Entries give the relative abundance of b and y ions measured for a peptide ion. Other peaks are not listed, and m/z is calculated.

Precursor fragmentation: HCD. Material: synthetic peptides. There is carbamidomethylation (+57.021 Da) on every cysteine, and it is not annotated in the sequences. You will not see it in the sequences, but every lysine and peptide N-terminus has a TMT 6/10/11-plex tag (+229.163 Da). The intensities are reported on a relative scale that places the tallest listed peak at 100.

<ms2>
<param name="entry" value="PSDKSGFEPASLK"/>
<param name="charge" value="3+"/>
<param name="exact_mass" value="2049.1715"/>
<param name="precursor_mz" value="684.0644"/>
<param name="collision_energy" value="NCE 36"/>
<m_z>372.744 376.276 414.255 443.774 487.290 489.360 515.800 529.282 576.392 589.335 647.429 653.856 702.382 737.901 744.482 761.456 781.417 818.969 837.959 862.485 873.524 1020.593 1030.593 1164.646 1177.662 1306.704</m_z>
<y>12.0 78.0 5.0 9.0 11.0 23.0 21.0 69.0 38.0 28.0 19.0 80.0 13.0 11.0 100.0 25.0 9.0 3.0 5.0 3.0 10.0 3.0 3.0 3.0 3.0 6.0</y>
<annotation>"y5 2+" "y1" "b2" "b4 2+" "b5 2+" "y2" "b6 2+" "b3" "y3" "b7 2+" "y4" "b8 2+" "b9 2+" "b10 2+" "y5" "y10 2+" "b11 2+" "y11 2+" "b12 2+" "y12 2+" "y6" "y7" "b6" "y9" "b7" "b8"</annotation>
</ms2>

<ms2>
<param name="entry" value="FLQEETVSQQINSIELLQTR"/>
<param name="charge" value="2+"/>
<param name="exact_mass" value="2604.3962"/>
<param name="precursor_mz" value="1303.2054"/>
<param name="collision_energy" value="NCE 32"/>
<m_z>175.119 276.167 377.239 404.225 490.323 517.309 618.381 630.393 747.424 759.436 872.520 876.466 959.552 977.514 1073.595 1076.583 1163.615 1186.679 1291.673 1314.738 1419.732 1442.796 1529.828 1532.816 1628.897 1729.944 1733.891 1858.987</m_z>
<y>32.0 24.0 100.0 45.0 85.0 33.0 69.0 55.0 62.0 39.0 13.0 65.0 24.0 51.0 36.0 64.0 21.0 19.0 13.0 20.0 13.0 9.0 30.0 10.0 8.0 8.0 2.0 4.0</y>
<annotation>"y1" "y2" "b1" "y3" "b2" "y4" "b3" "y5" "b4" "y6" "y7" "b5" "y8" "b6" "y9" "b7" "b8" "y10" "b9" "y11" "b10" "y12" "y13" "b11" "y14" "y15" "b13" "y16"</annotation>
</ms2>

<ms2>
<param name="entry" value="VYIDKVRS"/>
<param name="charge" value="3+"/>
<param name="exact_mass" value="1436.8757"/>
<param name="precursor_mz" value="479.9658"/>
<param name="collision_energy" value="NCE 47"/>
<m_z>262.151 329.239 359.742 361.219 417.256 473.798 492.302 539.339 555.329 605.386 718.477 720.413 833.504 946.588 1109.652</m_z>
<y>11.0 100.0 23.0 11.0 5.0 4.0 91.0 25.0 10.0 15.0 4.0 51.0 8.0 7.0 10.0</y>
<annotation>"y2" "b1" "y4 2+" "y3" "y5 2+" "y6 2+" "b2" "b5 2+" "y7 2+" "b3" "y4" "b4" "y5" "y6" "y7"</annotation>
</ms2>

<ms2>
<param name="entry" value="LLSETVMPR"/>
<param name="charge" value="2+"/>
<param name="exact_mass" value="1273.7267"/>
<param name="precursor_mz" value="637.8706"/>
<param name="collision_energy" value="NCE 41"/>
<m_z>175.119 272.172 343.254 403.212 456.338 502.281 543.370 603.328 672.413 732.371 773.461 819.403 872.529 932.487 1003.570</m_z>
<y>100.0 47.0 60.0 13.0 32.0 10.0 20.0 31.0 60.0 5.0 84.0 25.0 25.0 40.0 10.0</y>
<annotation>"y1" "y2" "b1" "y3" "b2" "y4" "b3" "y5" "b4" "y6" "b5" "y7" "b6" "y8" "b7"</annotation>
</ms2>